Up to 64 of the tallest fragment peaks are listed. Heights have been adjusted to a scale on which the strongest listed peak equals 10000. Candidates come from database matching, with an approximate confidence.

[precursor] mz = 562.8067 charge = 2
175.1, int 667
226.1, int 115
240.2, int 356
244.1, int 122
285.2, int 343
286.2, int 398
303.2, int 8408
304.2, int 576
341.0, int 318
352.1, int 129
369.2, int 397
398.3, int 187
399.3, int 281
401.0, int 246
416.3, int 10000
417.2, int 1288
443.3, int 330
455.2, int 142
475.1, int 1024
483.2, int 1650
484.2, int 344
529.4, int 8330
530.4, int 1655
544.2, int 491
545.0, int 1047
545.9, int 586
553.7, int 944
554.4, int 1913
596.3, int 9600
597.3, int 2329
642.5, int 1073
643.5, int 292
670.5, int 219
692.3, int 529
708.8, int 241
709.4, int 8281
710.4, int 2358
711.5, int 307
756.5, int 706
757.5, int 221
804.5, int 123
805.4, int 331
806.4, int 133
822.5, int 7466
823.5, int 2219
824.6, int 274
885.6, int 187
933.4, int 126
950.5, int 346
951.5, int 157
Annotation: {"416.3": "y(3)", "596.3": "b(5)", "303.2": "y(2)", "529.4": "y(4)", "709.4": "b(6)", "822.5": "b(7)", "710.4": "b(6) isotope", "597.3": "b(5) isotope", "823.5": "b(7) isotope", "530.4": "y(4) isotope", "483.2": "b(4)", "417.2": "y(3) isotope", "642.5": "y(5)", "553.7": "parent-H2O++", "756.5": "y(6)", "175.1": "y(1)", "692.3": "b(6)-NH3", "286.2": "y(2)-NH3", "369.2": "b(3)", "240.2": "b(2)", "950.5": "b(8)", "484.2": "b(4) isotope", "285.2": "y(2)-H2O", "805.4": "b(7)-NH3", "443.3": "y(7)++", "341.0": "a(3)", "643.5": "y(5) isotope", "399.3": "y(3)-NH3", "757.5": "y(6) isotope", "398.3": "y(3)-H2O", "951.5": "b(8) isotope", "806.4": "b(7)-NH3 isotope", "352.1": "b(3)-NH3"}
Matches: {"[Gln->pyro-Glu]-QQENLLIQR": 0.99}
Modified residues: cyclisation to pyroglutamate on the N-terminus
Chemical formula: C48H81N15O16
Calculated monoisotopic mass: 1123.5986 Da
Mass error: +0.2 ppm
Backbone bonds with an ion: 7 of 8
Taxon: Saccharomyces cerevisiae
Residues whose order the peaks leave open: Q1-Q2

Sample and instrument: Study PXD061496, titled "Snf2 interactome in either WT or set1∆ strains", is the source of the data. The sample material stems from Saccharomyces cerevisiae. The sample: material: Snf2-GFP affinity purification; extract: GFP nanobody pull-down, in-gel trypsin digest. The enzyme used for digestion was trypsin. Spectrometer: Orbitrap Fusion. Low-resolution MS/MS; allow 0.5 m/z on fragment masses.